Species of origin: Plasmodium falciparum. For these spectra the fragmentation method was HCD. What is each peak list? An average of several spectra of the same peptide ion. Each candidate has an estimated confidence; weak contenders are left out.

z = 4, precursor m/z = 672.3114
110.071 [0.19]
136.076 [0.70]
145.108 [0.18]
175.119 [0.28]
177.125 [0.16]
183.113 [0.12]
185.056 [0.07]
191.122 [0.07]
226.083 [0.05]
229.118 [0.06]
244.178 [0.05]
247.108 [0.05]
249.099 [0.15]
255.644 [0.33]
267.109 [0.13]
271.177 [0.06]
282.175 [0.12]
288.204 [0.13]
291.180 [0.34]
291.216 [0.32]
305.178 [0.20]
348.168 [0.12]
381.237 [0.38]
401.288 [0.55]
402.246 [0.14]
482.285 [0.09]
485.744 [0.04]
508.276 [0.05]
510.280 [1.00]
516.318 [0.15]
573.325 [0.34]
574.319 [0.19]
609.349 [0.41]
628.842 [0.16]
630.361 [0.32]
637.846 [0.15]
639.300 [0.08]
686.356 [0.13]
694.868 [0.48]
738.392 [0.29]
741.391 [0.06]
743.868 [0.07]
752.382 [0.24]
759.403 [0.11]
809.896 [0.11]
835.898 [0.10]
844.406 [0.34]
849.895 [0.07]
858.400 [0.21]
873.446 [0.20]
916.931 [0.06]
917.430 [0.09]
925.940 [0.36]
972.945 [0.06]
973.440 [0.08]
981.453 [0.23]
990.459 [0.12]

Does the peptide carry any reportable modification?
Yes, this peptide carries an iTRAQ 4-plex tag on the N-terminus, phosphorylation on S7 and an iTRAQ 4-plex tag on K12.

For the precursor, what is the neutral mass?
By the relation M = (m/z − 1.00728) × 4, M is 2685.216 Da.

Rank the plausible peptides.
[+144.1021]-VHEVEYS[+79.9663]DDNEK[+144.1021]NENDIIR (confidence 0.99)

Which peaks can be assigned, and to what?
[(110.07, "imm H"), (136.08, "imm Y"), (145.11, "cleaved tag"), (175.12, "y1"), (191.12, "b2++"), (229.12, "int(EV)"), (244.18, "b1"), (249.10, "int(HE-H2O)"), (255.64, "b3++"), (267.11, "int(HE)"), (271.18, "y2-NH3"), (288.20, "y2"), (305.18, "b4++"), (381.24, "b2"), (401.29, "y3"), (402.25, "int(EK[+144.1021])"), (482.29, "a3"), (485.74, "b7-H3PO4++"), (510.28, "b3"), (516.32, "y4"), (573.33, "y8++"), (609.35, "b4"), (628.84, "y9-H2O++"), (630.36, "y5"), (637.85, "y9++"), (686.36, "y10-NH3++"), (694.87, "y10++"), (738.39, "b5"), (741.39, "y6-H2O"), (743.87, "y11-NH3++"), (752.38, "y11++"), (759.40, "y6"), (809.90, "y12++"), (844.41, "y13-H3PO4++"), (873.45, "y7"), (925.94, "y14-H3PO4++"), (990.46, "y15-H3PO4++")]